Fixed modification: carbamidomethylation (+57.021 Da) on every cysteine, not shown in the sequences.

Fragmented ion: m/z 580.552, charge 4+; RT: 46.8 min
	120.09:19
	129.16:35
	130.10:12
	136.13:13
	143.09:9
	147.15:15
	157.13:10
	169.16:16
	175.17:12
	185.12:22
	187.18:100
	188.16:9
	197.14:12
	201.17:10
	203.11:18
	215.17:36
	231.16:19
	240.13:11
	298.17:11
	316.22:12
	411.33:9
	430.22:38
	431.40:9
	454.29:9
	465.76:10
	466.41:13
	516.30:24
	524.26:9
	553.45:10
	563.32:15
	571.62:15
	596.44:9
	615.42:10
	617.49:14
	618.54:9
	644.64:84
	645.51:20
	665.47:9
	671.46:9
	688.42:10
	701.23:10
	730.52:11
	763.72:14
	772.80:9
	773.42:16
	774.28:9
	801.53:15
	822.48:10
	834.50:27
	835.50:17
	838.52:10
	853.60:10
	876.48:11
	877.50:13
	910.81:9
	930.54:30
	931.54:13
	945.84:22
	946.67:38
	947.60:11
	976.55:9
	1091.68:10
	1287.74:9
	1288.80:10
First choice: DVTIADCGSLPVEKPFSVEKK
P(correct): 0.99
Not ruled out: none
Modifications: only the fixed ones | Theoretical neutral mass: 2318.1828 Da | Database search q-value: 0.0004
Peak annotations:
- 120.09: imm(F)
- 129.16: y(1)-H2O
- 147.15: y(1)
- 187.18: a(2)
- 197.14: b(2)-H2O
- 215.17: b(2)
- 298.17: b(3)-H2O
- 316.22: b(3)
- 411.33: b(4)-H2O
- 430.22: y(11) 3+
- 615.42: b(6)
- 644.64: y(11) 2+
- 701.23: y(12) 2+
- 773.42: y(14) 2+
- 834.50: y(7)
- 835.50: y(7) iso1
- 910.81: y(16) 2+
- 1091.68: y(9)
- 1287.74: y(11)

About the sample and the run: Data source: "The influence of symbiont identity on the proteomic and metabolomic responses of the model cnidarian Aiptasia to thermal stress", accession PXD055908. Sample organism: Exaiptasia diaphana. The digestion used trypsin. The spectra come from Orbitrap Fusion Lumos, and fragmentation was by HCD. Fragment m/z values are accurate only to about 0.5.